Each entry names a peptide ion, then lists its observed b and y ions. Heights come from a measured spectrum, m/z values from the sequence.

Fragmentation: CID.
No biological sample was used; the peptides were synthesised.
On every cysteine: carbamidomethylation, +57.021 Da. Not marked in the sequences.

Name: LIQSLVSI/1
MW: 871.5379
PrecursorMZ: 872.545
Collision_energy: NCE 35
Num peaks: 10
318.202 1 y3+
355.234 5 b3+
431.286 1 y4+
442.266 4 b4+
518.318 2 y5+
555.350 29 b5+
646.377 5 y6+
654.419 100 b6+
741.451 41 b7+
759.461 1 y7+

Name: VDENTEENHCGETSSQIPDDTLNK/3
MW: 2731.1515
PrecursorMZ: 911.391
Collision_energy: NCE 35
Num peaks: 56
261.156 1 y2+
344.145 1 b3+
353.174 1 y6++
374.240 1 y3+
401.701 1 y7++
458.188 1 b4+
458.243 1 y8++
475.287 3 y4+
522.272 1 y9++
534.715 1 b9++
559.236 1 b5+
565.788 1 y10++
590.314 3 y5+
609.304 1 y11++
643.241 1 b11++
659.828 1 y12++
688.278 1 b6+
705.341 1 y6+
707.762 3 b12++
724.349 1 y13++
758.286 4 b13++
801.802 3 b14++
802.394 100 y7+
817.321 1 b7+
832.875 1 y15++
845.318 2 b15++
901.405 4 y16++
915.478 1 y8+
931.364 1 b8+
965.890 73 b17++
1014.416 1 b18++
1022.947 5 y18++
1043.537 5 y9+
1068.423 1 b9+
1071.929 1 b19++
1087.469 4 y19++
1129.443 3 b20++
1130.569 7 y10+
1137.993 4 y20++
1179.967 1 b21++
1195.014 3 y21++
1217.601 3 y11+
1228.453 2 b10+
1236.509 2 b22++
1259.535 3 y22++
1285.475 2 b11+
1293.530 2 b23++
1317.049 1 y23++
1318.649 3 y12+
1414.518 3 b12+
1504.713 1 y14+
1515.565 1 b13+
1602.597 1 b14+
1689.629 1 b15+
1817.688 1 b16+
1930.772 1 b17+

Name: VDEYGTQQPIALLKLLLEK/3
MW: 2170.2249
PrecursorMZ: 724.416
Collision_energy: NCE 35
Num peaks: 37
195.123 1 y3++
215.103 7 b2+
276.155 4 y2+
308.207 4 y5++
344.145 11 b3+
372.255 3 y6++
389.239 6 y3+
485.339 4 y8++
502.324 9 y4+
507.209 15 b4+
564.230 8 b5+
577.400 23 y10++
615.408 9 y5+
665.278 12 b6+
689.955 29 y12++
743.503 6 y6+
753.984 20 y13++
778.920 4 b14++
793.336 7 b7+
804.508 23 y14++
833.019 100 y15++
835.462 6 b15++
892.004 7 b16++
948.546 4 b17++
969.671 8 y8+
979.072 38 y17++
1013.067 4 b18++
1018.448 5 b9+
1036.586 12 y18++
1040.708 3 y9+
1131.532 12 b10+
1153.792 2 y10+
1202.569 3 b11+
1250.845 3 y11+
1315.653 2 b12+
1378.903 1 y12+
1669.916 1 b15+

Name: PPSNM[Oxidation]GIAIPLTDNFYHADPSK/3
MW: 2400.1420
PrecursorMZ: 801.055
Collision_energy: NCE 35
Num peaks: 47
223.616 1 y4++
234.145 1 y2+
259.134 1 y5++
282.145 1 b3+
327.664 1 y6++
331.198 24 y3+
396.188 1 b4+
409.196 2 y7++
446.225 3 y4+
517.262 4 y5+
539.751 4 y9++
543.223 1 b5+
597.265 3 y10++
600.245 2 b6+
647.789 3 y11++
654.321 6 y6+
704.331 1 y12++
713.329 7 b7+
752.857 38 y13++
784.366 22 b8+
809.399 1 y14++
817.384 7 y7+
844.918 2 y15++
897.450 39 b9+
901.460 1 y16++
942.951 9 b17++
964.452 4 y8+
978.470 10 b18++
994.503 2 b10+
1003.488 1 y18++
1035.983 100 b19++
1060.510 2 y19++
1078.495 7 y9+
1084.510 1 b20++
1107.587 4 b11+
1128.026 2 b21++
1152.552 2 y21++
1193.522 3 y10+
1208.634 1 b12+
1294.570 5 y11+
1323.661 3 b13+
1407.654 1 y12+
1437.704 1 b14+
1504.707 6 y13+
1584.773 1 b15+
1617.791 1 y14+
1747.836 1 b16+

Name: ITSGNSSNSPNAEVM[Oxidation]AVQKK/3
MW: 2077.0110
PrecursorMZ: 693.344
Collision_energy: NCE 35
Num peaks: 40
202.137 1 y3++
215.139 3 b2+
251.671 1 y4++
275.208 1 y2+
287.190 1 y5++
302.171 1 b3+
359.193 1 b4+
403.266 1 y3+
410.241 1 y7++
473.235 3 b5+
502.335 1 y4+
510.281 1 y9++
560.267 3 b6+
567.303 1 y10++
573.372 3 y5+
647.299 3 b7+
659.345 15 y12++
716.367 16 y13++
720.407 1 y6+
759.883 32 y14++
761.342 11 b8+
803.399 36 y15++
819.476 1 y7+
848.374 2 b9+
860.420 15 y16++
888.931 21 y17++
932.447 100 y18++
945.427 1 b10+
948.518 1 y8+
982.971 13 y19++
1019.555 1 y9+
1059.470 1 b11+
1130.507 1 b12+
1133.598 1 y10+
1230.651 1 y11+
1259.550 1 b13+
1317.683 1 y12+
1358.618 1 b14+
1675.759 1 b17+
1719.833 1 y16+

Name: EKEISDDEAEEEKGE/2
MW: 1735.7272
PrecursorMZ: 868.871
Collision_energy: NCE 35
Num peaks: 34
258.145 6 b2+
333.177 23 y3+
387.187 11 b3+
396.175 1 y7++
409.182 2 b7++
462.219 24 y4+
473.704 1 b8++
500.271 14 b4+
509.222 1 b9++
587.304 11 b5+
591.262 25 y5+
619.239 3 y11++
638.265 7 b11++
675.781 1 y12++
702.330 35 b6+
720.305 23 y6+
740.302 12 y13++
766.834 19 b13++
791.342 33 y7+
795.344 31 b14++
804.350 37 y14++
817.357 27 b7+
920.384 45 y8+
946.400 16 b8+
1017.437 12 b9+
1035.411 59 y9+
1146.480 30 b10+
1150.438 28 y10+
1237.470 100 y11+
1275.522 33 b11+
1350.554 44 y12+
1404.565 38 b12+
1479.597 35 y13+
1532.660 2 b13+